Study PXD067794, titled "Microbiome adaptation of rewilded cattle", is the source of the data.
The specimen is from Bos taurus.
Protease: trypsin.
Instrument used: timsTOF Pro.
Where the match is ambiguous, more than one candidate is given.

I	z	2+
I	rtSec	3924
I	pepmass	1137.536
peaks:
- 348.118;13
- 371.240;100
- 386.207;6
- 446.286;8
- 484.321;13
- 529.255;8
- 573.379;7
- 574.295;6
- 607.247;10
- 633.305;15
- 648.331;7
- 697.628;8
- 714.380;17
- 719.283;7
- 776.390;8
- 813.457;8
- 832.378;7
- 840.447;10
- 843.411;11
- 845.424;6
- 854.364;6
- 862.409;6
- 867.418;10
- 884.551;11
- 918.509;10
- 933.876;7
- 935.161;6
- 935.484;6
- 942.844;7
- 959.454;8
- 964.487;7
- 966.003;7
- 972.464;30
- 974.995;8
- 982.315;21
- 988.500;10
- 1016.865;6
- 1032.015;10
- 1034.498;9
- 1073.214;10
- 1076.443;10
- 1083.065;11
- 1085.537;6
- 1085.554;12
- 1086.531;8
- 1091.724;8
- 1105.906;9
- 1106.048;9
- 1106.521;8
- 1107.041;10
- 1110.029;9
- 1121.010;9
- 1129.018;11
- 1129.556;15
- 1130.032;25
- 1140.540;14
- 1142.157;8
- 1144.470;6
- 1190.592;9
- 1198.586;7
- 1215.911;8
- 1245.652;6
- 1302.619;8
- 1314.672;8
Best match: AM[+15.9949]ELLQ[+0.9840]EEDLIEEDDIPVR
Match confidence: 95%
Calculated monoisotopic mass: 2273.0621 Da
Intensity explained: 35%
Bond coverage: 10 of 18
Precursor neutral mass: 2273.057 Da
Residues whose order the peaks leave open: A1-E3, Q6-E7, E8-D9, P17-R19
Fragment ions:
b3	348.118
y3	371.240
y4	484.321
b5	574.295
y11-H2O^2	648.331
y6	714.380
b7	832.378
y7	843.411
y8	972.464
b9	1076.443
y9	1085.554
precursor-NH3^2	1129.018
b11	1302.619